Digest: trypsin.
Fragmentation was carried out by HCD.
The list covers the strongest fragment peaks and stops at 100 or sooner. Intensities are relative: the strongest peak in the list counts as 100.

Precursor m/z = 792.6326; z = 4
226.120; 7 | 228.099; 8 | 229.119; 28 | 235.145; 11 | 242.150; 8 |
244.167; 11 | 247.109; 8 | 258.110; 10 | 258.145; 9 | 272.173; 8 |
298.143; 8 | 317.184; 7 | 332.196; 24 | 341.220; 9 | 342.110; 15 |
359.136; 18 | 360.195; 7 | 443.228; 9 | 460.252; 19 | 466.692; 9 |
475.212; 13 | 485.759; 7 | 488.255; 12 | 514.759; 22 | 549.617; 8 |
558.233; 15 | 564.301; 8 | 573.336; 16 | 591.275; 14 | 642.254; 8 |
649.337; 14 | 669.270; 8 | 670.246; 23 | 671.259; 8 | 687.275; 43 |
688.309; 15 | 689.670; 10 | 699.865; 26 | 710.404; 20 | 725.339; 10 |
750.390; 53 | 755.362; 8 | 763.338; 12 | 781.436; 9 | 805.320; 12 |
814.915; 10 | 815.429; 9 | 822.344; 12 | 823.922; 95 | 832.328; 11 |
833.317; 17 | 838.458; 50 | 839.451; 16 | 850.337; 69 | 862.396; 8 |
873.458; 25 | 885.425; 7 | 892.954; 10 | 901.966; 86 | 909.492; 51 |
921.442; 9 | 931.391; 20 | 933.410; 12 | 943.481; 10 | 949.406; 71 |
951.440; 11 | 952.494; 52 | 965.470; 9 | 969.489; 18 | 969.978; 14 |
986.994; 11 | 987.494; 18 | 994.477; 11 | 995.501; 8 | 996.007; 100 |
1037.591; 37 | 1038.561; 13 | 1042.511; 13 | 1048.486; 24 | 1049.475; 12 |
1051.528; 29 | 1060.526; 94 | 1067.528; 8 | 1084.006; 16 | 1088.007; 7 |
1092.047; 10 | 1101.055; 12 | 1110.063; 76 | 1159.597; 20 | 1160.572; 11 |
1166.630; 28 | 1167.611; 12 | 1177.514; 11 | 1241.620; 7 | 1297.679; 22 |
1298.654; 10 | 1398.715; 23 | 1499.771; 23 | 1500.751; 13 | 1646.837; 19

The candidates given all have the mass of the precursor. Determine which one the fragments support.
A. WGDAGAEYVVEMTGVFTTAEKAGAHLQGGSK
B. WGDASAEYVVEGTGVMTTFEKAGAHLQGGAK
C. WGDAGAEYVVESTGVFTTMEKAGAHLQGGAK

Option: C; peptide: WGDAGAEYVVESTGVFTTMEKAGAHLQGGAK.

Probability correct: 99%
Identified fragments: 229.119 -> int. VE; 242.150 -> int. LQ; 258.110 -> int. GAE; 258.145 -> y3-NH3+; 332.196 -> y4+; 359.136 -> b3+; 443.228 -> y5-NH3+; 460.252 -> y5+; 549.617 -> y16+++; 558.233 -> b6+; 573.336 -> y6+; 649.337 -> y13++; 669.270 -> b7-H2O+; 687.275 -> b7+; 699.865 -> y14++; 710.404 -> y7+; 750.390 -> y15++; 781.436 -> y8+; 814.915 -> y16-H2O++; 822.344 -> a8+; 823.922 -> y16++; 832.328 -> b8-H2O+; 838.458 -> y9+; 850.337 -> b8+; 873.458 -> y17++; 892.954 -> y18-H2O++; 901.966 -> y18++; 909.492 -> y10+; 931.391 -> b9-H2O+; 943.481 -> y19-H2O++; 949.406 -> b9+; 952.494 -> y19++; 986.994 -> y20-H2O++; 987.494 -> y20-NH3++; 994.477 -> y30+++; 996.007 -> y20++; 1037.591 -> y11+; 1048.486 -> b10+; 1051.528 -> y21-H2O++; 1060.526 -> y21++; 1101.055 -> y22-H2O++; 1110.063 -> y22++; 1159.597 -> y23++; 1166.630 -> y12+; 1177.514 -> b11+; 1297.679 -> y13+; 1398.715 -> y14+; 1499.771 -> y15+; 1646.837 -> y16+